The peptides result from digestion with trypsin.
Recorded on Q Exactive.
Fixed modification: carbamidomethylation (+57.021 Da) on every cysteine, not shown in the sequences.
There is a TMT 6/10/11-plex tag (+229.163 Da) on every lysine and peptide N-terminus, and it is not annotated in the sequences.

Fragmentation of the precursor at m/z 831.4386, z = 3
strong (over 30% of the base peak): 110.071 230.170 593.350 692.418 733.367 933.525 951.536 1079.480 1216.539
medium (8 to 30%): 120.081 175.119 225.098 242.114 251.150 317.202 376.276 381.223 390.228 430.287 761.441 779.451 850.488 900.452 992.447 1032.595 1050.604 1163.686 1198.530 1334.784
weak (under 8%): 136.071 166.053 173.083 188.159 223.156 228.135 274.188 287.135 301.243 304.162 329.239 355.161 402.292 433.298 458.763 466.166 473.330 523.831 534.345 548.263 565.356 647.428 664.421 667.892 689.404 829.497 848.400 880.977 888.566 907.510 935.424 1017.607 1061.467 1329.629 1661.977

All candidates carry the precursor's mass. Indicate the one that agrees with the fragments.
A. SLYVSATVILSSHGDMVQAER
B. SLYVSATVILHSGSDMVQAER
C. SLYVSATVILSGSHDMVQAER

SLYVSATVILHSGSDMVQAER, candidate B. The b and y ions that match come to 15 for A, 18 for B and 15 for C.

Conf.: 99%
Identified fragments:
- 175.119: y1
- 304.162: y2
- 733.367: y6
- 848.400: y7
- 935.424: y8
- 992.447: y9
- 1079.480: y10
- 1216.539: y11
- 1329.629: y12
- 317.202: b1
- 430.287: b2
- 593.350: b3
- 692.418: b4
- 779.451: b5
- 850.488: b6
- 951.536: b7
- 1050.604: b8
- 1163.686: b9
- 287.135: y2-17
- 1061.467: y10-18
- 1198.530: y11-18
- 761.441: b5-18
- 933.525: b7-18
- 1032.595: b8-18
- 402.292: a2
- 565.356: a3
- 664.421: a4
- 223.156: internal LH-28
- 225.098: internal HS
- 228.135: internal VQ
- 251.150: internal LH
- 110.071: immonium H
- 230.170: intact tag